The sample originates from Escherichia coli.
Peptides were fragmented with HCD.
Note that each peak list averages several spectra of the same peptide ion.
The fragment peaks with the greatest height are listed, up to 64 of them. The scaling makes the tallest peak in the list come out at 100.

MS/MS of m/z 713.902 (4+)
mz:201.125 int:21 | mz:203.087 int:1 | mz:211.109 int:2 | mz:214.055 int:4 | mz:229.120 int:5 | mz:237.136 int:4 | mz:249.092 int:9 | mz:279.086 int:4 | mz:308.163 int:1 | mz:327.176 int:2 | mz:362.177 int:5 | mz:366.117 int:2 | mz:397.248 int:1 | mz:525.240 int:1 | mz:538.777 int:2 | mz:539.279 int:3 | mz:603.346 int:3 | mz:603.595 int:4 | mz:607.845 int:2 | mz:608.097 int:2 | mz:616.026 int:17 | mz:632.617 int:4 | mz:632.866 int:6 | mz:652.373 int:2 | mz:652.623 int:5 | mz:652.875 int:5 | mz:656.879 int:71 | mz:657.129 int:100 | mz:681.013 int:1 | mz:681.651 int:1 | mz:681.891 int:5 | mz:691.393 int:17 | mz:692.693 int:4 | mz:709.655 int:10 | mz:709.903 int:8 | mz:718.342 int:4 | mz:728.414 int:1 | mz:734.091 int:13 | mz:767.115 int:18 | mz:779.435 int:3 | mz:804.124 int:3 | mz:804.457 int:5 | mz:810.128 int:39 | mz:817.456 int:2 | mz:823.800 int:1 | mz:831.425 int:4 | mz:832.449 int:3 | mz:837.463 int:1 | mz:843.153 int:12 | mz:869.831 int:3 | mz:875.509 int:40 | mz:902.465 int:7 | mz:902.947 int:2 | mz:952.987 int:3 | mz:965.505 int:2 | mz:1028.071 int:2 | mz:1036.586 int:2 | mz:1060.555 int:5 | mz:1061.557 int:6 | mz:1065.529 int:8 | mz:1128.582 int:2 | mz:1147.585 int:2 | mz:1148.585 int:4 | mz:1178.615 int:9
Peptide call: EVPVEVKPEVRVEGGQHLNVNVLRR
P(correct): 90%
Mods: none; Elemental formula: C124H210N40O37; Theoretical neutral mass: 2851.5781 Da; Bonds covered: 9 of 24; Protein match: Autonomous glycyl radical cofactor (grcA, P68066); Location: 56-80; Species: Escherichia coli; Order taken from the database: P8-E9, V10-E13, G14-R25
Fragment annotation: a2 201.125, b2-H2O 211.109, b2 229.120, b3-H2O 308.163, y16 3+ 616.026, y22 4+ 632.617, y22 4+ iso1 632.866, y23 4+ 656.879, y23 4+ iso1 657.129, y24 4+ 681.651, y12 2+ 681.891, y18 3+ 691.393, precursor-NH3 4+ 709.655, precursor-NH3 4+ iso1 709.903, y19 3+ 734.091, y20 3+ 767.115, y21 3+ 810.128, y22 3+ 843.153, y23 3+ 875.509, y18-NH3 2+ 1028.071, y18 2+ 1036.586